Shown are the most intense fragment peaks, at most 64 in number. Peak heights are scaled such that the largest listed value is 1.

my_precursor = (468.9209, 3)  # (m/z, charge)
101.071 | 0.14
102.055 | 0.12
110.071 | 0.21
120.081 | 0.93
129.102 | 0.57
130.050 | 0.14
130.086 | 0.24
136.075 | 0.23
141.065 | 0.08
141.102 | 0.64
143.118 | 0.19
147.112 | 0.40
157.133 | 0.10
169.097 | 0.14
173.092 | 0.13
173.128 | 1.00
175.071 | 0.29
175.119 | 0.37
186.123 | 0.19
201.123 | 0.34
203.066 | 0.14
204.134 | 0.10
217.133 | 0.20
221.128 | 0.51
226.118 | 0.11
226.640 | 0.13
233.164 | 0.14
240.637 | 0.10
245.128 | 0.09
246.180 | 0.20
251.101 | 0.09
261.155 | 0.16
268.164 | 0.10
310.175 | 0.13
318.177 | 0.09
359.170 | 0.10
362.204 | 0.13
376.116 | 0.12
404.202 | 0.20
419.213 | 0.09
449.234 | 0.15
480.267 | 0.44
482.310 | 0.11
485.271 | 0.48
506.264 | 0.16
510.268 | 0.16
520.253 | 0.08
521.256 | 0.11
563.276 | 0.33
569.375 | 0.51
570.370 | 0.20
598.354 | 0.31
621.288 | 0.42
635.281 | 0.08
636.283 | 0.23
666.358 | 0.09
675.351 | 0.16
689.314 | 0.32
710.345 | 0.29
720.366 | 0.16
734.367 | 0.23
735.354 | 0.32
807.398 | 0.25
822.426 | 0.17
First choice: (cam)-KVAEIPFNSTNK
Confidence: 65%
Next best: K(cam)VAEIPFNSTNK, probability 25%
Neutral mass: 1403.741 Da
What each peak is, assuming the first:
mz,ion
147.112,y1
261.155,y2
362.204,y3
449.234,y4
563.276,y5
710.345,y6
807.398,y7
404.202,y7++
186.123,b1
485.271,b4
598.354,b5
129.102,y1-H2O
130.086,y1-NH3
173.092,y3-NH3++
268.164,b2-NH3
359.170,int(PFN)
102.055,E immonium
120.081,F immonium

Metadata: Biological source: Mus musculus. Experimental condition: genotype: wild type. The peptides result from digestion with trypsin. These are HCD spectra acquired on Q Exactive Plus.